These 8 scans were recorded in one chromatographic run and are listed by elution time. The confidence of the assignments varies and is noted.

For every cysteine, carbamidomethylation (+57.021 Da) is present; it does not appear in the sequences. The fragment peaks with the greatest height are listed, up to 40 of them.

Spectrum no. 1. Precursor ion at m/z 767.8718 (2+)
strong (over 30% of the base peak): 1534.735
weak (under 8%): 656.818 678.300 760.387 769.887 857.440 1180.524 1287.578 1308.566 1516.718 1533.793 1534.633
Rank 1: LIEETRDSNNDTK
P(correct): 0.90
Not ruled out: none
Identified fragments: {"y6": 678.300, "b7": 857.440, "b11": 1287.578, "y11": 1308.566, "precursor": 1534.735}

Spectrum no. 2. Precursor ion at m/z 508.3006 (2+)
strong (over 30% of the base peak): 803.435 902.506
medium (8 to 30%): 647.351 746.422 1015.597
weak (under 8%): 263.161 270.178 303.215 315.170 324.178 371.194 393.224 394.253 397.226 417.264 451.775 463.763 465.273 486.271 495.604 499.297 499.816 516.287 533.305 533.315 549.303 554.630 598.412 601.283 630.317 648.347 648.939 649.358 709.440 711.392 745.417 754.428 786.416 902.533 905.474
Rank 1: IVGVNTEKR
P(correct): 0.99
Not ruled out: none
Identified fragments: {"b3": 270.178, "y2": 303.215, "y5-H2O^2": 315.170, "y5^2": 324.178, "y7-H2O^2": 393.224, "precursor-H2O^2": 499.297, "y4-NH3": 516.287, "y4": 533.305, "y5-NH3": 630.317, "y5": 647.351, "y6": 746.422, "y7-NH3": 786.416, "y7": 803.435, "y8": 902.506, "precursor": 1015.597}

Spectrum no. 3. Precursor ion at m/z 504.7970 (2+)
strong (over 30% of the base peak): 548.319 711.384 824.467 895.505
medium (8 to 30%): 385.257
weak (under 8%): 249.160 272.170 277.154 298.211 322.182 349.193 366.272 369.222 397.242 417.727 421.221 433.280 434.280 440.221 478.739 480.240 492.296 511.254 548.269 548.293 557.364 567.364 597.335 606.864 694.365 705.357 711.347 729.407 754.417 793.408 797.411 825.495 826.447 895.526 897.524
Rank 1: LALYYLPR
P(correct): 0.99
Not ruled out: none
Identified fragments: {"internal-LY-CO": 249.160, "y2": 272.170, "internal-LY": 277.154, "b3": 298.211, "y3": 385.257, "internal-LYY": 440.221, "internal-ALYY": 511.254, "y4": 548.319, "y5": 711.384, "y6": 824.467, "y7": 895.505}

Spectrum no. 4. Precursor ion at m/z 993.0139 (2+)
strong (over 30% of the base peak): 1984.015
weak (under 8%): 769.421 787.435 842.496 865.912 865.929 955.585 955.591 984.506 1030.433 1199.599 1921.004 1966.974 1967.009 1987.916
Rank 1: KATIDLSIIPM[Oxidation]TCGSSFK
P(correct): 0.60
Not ruled out: none
Identified fragments: {"b8": 842.496, "b9": 955.585, "precursor-NH3^2": 984.506, "y9": 1030.433}

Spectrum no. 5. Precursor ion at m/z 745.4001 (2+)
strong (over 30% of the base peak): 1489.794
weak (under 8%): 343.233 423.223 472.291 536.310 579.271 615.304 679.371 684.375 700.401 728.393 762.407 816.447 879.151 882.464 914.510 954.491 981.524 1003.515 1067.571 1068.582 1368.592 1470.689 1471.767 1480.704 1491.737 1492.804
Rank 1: RDELTIPEIFEK
P(correct): 0.90
Not ruled out: none
Identified fragments: {"y3": 423.223, "y4": 536.310, "b5": 615.304, "a6": 700.401, "b6": 728.393, "y6": 762.407, "b8": 954.491, "b9": 1067.571, "b9 isotope": 1068.582, "precursor": 1489.794}

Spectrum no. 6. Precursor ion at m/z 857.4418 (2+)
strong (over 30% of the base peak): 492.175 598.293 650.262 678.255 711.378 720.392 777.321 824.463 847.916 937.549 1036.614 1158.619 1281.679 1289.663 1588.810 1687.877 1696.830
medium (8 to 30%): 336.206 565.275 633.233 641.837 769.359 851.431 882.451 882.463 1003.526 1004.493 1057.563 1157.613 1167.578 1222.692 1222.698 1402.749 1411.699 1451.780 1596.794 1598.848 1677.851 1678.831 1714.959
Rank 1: DFNDWVLLIHEGQK
P(correct): 0.99
Not ruled out: none
Identified fragments: {"b4": 492.175, "y5": 598.293, "a5": 650.262, "b5": 678.255, "y6": 711.378, "b6": 777.321, "y7": 824.463, "y8": 937.549, "y9": 1036.614, "y10": 1222.692, "y12": 1451.780, "y13": 1598.848}
Looks chimeric with: VVHDNFGIVEGLMTTVHATTATQK [z=3] - b3 336.206, b5 565.275, y7 720.392, b7 769.359, b8 882.451, y10 1057.563, y11 1158.619, b11 1167.578, b13 1411.699, y15 1588.810, y16 1687.877

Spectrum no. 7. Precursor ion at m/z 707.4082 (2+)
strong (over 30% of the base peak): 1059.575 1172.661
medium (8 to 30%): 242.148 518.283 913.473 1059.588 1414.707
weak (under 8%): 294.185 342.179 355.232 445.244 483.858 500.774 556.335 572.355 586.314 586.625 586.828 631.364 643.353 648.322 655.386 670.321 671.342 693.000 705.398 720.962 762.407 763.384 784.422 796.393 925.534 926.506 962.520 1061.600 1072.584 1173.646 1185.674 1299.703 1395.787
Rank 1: IQIPSIMLELEK
P(correct): 0.99
Not ruled out: none
Identified fragments: {"b2": 242.148, "b3": 355.232, "internal-SIML": 445.244, "y4": 518.283, "y10^2": 586.828, "y5": 631.364, "internal-PSIMLE": 671.342, "y6": 762.407, "y8": 962.520, "y9": 1059.575, "y10": 1172.661}

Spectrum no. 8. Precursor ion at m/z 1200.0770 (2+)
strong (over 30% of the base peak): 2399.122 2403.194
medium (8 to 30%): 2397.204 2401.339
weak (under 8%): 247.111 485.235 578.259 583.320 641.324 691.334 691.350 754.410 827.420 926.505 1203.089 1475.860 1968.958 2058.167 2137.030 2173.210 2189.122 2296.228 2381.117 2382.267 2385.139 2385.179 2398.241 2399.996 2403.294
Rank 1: DFPAFIITDDKGNDFFADLTH
P(correct): 0.90
Not ruled out: none
Identified fragments: {"y4": 485.235, "b5": 578.259, "b6": 691.350, "y17": 1968.958, "y19": 2137.030, "precursor": 2399.122}

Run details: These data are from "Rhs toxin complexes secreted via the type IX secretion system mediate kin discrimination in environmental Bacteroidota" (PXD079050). This sample is of Chryseobacterium nematophagum origin. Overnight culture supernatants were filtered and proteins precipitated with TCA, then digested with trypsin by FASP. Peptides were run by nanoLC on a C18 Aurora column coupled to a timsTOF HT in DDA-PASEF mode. The sample: material: culture supernatant (secreted proteins); time: overnight culture; extract: TCA precipitation. Proteolysis was carried out with trypsin. Source instrument: timsTOF HT.